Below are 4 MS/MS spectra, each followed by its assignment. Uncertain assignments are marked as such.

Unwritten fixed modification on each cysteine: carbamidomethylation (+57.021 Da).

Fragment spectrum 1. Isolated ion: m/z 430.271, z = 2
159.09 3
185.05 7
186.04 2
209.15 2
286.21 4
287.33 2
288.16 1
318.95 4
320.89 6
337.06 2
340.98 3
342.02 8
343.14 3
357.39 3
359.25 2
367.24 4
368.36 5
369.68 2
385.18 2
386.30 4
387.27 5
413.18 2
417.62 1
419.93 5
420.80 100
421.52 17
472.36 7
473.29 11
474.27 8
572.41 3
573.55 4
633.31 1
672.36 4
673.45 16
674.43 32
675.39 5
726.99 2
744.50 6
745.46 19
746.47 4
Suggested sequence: KGSLSVLR - 0.95
Explained intensity: 52%
Annotation:
  387.27 y3
  674.43 y6
  386.30 b4
  473.29 b5
  572.41 b6
  368.36 b4-H2O
  420.80 parent-H2O^2
  675.39 y6+i

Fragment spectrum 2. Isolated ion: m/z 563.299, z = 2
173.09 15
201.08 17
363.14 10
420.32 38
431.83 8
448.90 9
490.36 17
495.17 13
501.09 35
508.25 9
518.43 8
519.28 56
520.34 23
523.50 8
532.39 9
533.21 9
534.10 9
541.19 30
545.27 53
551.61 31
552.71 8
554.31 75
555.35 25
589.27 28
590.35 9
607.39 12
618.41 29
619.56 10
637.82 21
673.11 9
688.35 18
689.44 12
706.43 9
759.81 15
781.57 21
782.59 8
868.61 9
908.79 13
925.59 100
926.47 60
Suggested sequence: TVGSYVVGTSR - 0.99
Explained intensity: 64%
Annotation:
  363.14 y3
  420.32 y4
  519.28 y5
  618.41 y6
  781.57 y7
  868.61 y8
  925.59 y9
  201.08 b2
  508.25 b5
  607.39 b6
  706.43 b7
  490.36 b5-H2O
  589.27 b6-H2O
  688.35 b7-H2O
  173.09 a2
  554.31 parent-H2O^2
  520.34 y5+i
  590.35 b6-H2O+i
  619.56 y6+i
  782.59 y7+i
  926.47 y9+i

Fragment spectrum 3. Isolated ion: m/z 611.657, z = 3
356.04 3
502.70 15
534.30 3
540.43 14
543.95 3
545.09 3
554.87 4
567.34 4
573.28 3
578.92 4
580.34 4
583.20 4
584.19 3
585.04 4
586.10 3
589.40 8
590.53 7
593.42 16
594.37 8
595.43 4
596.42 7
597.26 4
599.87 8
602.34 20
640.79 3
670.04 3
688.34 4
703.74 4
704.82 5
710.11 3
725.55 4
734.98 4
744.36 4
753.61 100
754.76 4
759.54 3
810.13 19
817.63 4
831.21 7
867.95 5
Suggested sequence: unknown

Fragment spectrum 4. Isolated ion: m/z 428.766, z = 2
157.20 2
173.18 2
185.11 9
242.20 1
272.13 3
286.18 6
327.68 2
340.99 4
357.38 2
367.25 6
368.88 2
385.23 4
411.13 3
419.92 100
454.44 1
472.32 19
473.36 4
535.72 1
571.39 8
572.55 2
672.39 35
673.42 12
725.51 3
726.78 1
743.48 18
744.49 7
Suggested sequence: ATLVSLPR - 0.70
Annotation:
  272.13 y2
  571.39 y5
  286.18 b3
  472.32 y4 or b5
  419.92 parent-H2O^2
  572.55 y5+i

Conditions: Ancient human dental calculus specimens were analysed to compare how the demineralisation acid (EDTA or HCl) and the protein extraction method (ultrafiltration, acetone precipitation or SP3 magnetic beads) affect recovered proteome complexity and sequence coverage. Soluble and insoluble (GuHCl) protein fractions were processed separately or pooled, with extraction blanks run alongside. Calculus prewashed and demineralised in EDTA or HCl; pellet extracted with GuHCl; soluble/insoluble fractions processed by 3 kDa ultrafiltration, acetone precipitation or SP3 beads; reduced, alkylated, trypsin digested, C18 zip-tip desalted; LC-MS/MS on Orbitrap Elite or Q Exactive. enzyme=trypsin. The fragment scans are low resolution (about ±0.5 m/z).